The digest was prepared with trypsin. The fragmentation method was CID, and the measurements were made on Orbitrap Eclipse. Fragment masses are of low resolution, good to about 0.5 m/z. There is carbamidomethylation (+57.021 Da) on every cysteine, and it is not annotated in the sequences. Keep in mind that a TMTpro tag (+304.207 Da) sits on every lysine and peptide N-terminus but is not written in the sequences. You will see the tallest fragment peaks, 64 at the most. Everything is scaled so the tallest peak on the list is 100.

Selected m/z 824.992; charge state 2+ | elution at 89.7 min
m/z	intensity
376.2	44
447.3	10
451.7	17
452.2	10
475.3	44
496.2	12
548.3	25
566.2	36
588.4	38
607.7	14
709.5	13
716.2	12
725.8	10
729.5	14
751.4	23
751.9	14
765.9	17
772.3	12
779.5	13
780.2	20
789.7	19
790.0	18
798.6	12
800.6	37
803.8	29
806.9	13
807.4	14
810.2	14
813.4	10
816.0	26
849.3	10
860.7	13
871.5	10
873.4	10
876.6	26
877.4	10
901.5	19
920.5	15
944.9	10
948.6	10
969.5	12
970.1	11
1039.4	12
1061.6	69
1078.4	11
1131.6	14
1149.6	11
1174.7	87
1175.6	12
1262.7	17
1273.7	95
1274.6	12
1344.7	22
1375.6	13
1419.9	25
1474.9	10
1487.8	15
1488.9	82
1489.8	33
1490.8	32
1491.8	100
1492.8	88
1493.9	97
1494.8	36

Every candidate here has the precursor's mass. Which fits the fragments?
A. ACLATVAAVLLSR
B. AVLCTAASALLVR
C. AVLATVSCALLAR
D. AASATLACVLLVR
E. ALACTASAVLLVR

B

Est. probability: 0.99
Fragment ions: 1273.7 y12, 1174.7 y11, 1061.6 y10, 475.3 b2, 376.2 b1, 588.4 b3, 800.6 y8, 816.0 precursor-H2O++, 901.5 y9, 1262.7 b10, 920.5 b6, 1131.6 b9-H2O, 729.5 y7, 1274.6 y12 isotope, 1175.6 y11 isotope, 1149.6 b9, 849.3 b5, 447.3 a2, 1474.9 b12